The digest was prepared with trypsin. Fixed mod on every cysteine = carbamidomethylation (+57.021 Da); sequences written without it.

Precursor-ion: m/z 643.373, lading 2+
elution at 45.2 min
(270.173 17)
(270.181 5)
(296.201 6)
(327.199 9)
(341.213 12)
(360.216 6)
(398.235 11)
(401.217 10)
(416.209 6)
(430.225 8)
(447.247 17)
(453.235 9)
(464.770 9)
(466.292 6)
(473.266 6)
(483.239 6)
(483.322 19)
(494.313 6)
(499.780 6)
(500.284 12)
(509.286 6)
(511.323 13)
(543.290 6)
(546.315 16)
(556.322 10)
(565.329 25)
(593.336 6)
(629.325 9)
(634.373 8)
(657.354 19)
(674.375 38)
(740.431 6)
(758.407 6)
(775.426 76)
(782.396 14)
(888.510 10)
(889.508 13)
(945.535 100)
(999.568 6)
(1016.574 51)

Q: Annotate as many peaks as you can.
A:
360.216,y3 +NVK
447.247,y4 +S
546.315,y5 +V
674.375,y6 +Q
775.426,y7 +T
888.510,y8 +L
945.535,y9 +G
473.266,y9++
1016.574,y10 +A
565.329,y11++ +L
270.181,b3 +GVL
341.213,b4 +A
398.235,b5 +G
511.323,b6 +L
740.431,b8 +TQ
430.225,y4-NH3
657.354,y6-NH3
758.407,y7-NH3
499.780,y10-H2O++
500.284,y10-NH3++
556.322,y11-H2O++
634.373,prec-H2O++
416.209,int TQVS

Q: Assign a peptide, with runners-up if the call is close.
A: GVLAGLTQVSNVK
Confidence: 99%
Close rivals: none

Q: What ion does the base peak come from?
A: m/z 945.535 is y9: the last 9 residues (GLTQVSNVK), charge 1+.